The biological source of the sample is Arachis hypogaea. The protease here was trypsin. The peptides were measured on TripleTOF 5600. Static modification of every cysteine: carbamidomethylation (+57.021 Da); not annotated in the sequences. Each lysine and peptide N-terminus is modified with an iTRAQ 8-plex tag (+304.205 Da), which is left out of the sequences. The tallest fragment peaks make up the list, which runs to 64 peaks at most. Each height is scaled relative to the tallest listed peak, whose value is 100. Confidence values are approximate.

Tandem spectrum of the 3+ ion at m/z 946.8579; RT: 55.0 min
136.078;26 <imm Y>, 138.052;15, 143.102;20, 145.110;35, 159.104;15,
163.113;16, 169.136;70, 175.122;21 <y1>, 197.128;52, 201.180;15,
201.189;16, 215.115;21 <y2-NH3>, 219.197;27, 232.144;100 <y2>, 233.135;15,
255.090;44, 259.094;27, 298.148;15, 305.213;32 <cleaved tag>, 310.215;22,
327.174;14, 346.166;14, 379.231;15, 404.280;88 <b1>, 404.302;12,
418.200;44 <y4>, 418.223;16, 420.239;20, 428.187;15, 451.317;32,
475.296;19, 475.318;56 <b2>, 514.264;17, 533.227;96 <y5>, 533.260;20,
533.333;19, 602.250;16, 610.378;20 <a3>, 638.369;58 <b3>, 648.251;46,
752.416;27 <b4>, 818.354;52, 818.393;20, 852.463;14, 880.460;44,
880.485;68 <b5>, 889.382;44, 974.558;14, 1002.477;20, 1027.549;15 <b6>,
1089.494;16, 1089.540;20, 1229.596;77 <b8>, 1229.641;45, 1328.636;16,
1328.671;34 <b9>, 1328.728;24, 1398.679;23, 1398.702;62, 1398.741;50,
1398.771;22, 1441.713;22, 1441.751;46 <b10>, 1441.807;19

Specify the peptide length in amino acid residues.
Residue count: 24.

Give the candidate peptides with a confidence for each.
VAYNQFSDVIPVISLAGINDADGR 0.99

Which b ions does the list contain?
b1, b2, b3, b4, b5, b6, b8, b9 and b10.

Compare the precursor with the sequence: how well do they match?
+23.0 ppm, based on a calculated m/z of 946.8362.